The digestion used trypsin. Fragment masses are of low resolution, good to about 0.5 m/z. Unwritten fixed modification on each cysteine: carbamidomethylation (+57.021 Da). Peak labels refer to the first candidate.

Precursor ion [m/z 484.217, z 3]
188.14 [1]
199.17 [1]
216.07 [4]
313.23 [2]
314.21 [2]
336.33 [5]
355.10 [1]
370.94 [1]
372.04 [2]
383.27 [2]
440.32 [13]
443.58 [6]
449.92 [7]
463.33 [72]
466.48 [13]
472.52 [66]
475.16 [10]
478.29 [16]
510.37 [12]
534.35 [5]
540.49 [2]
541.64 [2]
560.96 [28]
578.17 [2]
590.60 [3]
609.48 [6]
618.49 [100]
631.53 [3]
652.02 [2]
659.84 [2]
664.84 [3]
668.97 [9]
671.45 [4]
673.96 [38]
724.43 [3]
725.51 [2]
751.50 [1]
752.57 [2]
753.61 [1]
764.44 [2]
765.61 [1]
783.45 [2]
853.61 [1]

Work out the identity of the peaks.
534.35: y4
671.45: y5
336.33: y5²⁺
372.04: y6²⁺
510.37: y8²⁺
560.96: y9²⁺
618.49: y10²⁺
668.97: y11²⁺
216.07: b2
724.43: y6-H2O
609.48: y10-H2O²⁺
440.32: y11-H2O³⁺
578.17: b5-NH3
478.29: p-H2O³⁺

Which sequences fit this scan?
NTDTYNAHDIMR
How sure: 0.99
Next best: none in contention